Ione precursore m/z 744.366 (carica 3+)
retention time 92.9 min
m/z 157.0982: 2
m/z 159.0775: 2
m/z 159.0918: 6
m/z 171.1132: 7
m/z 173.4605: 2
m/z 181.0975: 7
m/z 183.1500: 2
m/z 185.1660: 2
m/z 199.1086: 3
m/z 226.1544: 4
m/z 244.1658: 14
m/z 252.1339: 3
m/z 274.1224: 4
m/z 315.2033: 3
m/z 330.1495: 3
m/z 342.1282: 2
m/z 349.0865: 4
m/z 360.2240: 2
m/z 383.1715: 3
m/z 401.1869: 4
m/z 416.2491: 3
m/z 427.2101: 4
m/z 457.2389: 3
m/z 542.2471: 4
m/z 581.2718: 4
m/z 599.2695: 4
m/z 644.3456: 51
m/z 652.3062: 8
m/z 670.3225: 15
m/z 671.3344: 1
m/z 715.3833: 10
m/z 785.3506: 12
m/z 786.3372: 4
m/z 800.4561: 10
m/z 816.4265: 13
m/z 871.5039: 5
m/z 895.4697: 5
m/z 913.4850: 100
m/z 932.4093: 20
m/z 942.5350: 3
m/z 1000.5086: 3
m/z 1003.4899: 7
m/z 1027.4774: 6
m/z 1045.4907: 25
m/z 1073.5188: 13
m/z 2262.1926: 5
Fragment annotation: {"244.1658": "y(2) +PK", "315.2033": "y(3) +A", "416.2491": "y(4) +T", "644.3456": "y(6) +PM", "715.3833": "y(7) +A", "816.4265": "y(8) +T", "913.4850": "y(9) +P", "457.2389": "y(9) 2+", "1073.5188": "y(10) +C[+57.0215]", "670.3225": "b(6)", "785.3506": "b(7) +D", "932.4093": "b(8) +F", "1045.4907": "b(9) +L", "226.1544": "y(2)-H2O", "895.4697": "y(9)-H2O", "652.3062": "b(6)-H2O", "1027.4774": "b(9)-H2O", "171.1132": "internal-PT-CO", "181.0975": "internal-PT-H2O", "199.1086": "internal-PT", "274.1224": "internal-LC[+57.0215]", "330.1495": "internal-PMT", "401.1869": "internal-TAPM", "542.2471": "internal-PTEVD", "159.0918": "immonium W"}
Likeliest peptide: WGPTEVDFLLC[+57.0215]PTAPMTAPK
Estimated probability: 99%
Formula: C102H155N23O29S2; Calculated mass: 2230.0802 Da; Explained intensity: 82%; Backbone bonds with an ion: 12 of 19; Protein: Glutamyl-tRNA(Gln) amidotransferase subunit A, mitochondrial (SMACR_01341, A0A8S8ZYB4); Species: Sordaria macrospora; Observed mass: 2230.076 Da

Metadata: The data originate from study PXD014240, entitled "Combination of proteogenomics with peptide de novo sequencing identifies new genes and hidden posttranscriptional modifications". The specimen is from Sordaria macrospora. Sample conditions: strain: R19027 (wild type); genotype: wild type; genome: PRJNA391581; material: mycelium; time: 7 days; medium: BMM liquid medium; method: trypsin digestion, pH 8. Proteins were cut into peptides with trypsin.